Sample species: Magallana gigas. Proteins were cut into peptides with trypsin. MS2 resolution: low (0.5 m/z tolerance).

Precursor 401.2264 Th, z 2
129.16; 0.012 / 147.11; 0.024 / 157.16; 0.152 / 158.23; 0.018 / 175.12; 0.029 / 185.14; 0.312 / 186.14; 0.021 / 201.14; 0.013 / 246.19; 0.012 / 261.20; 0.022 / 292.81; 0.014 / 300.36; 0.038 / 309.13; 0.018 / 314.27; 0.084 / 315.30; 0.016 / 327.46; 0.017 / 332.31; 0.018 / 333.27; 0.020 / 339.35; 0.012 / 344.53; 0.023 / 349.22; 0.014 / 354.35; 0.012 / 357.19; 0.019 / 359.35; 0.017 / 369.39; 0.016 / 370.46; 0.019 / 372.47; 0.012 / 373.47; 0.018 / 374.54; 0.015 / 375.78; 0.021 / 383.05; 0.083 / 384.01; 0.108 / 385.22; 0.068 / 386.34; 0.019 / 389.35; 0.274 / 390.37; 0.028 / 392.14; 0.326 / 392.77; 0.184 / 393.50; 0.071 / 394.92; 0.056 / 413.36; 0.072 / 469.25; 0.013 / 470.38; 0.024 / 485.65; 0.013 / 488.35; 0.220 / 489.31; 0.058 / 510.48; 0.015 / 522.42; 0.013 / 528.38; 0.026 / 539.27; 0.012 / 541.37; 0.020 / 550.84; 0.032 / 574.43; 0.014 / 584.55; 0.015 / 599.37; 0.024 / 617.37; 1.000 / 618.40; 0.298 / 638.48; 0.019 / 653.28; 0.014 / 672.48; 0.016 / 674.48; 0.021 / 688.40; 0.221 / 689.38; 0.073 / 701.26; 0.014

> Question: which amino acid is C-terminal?
That is lysine (K).

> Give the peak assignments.
- y1, 147.11
- y3, 261.20
- y5, 389.35
- y6, 488.35
- y7, 617.37
- y8, 688.40
- b2, 185.14
- b3, 314.27
- b4, 413.36
- y7-H2O, 599.37
- a2, 157.16
- precursor-H2O 2+, 392.14
- y5 isotope, 390.37
- y6 isotope, 489.31
- y7 isotope, 618.40
- y8 isotope, 689.38

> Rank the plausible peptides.
1) IAEVGAGGK (0.99)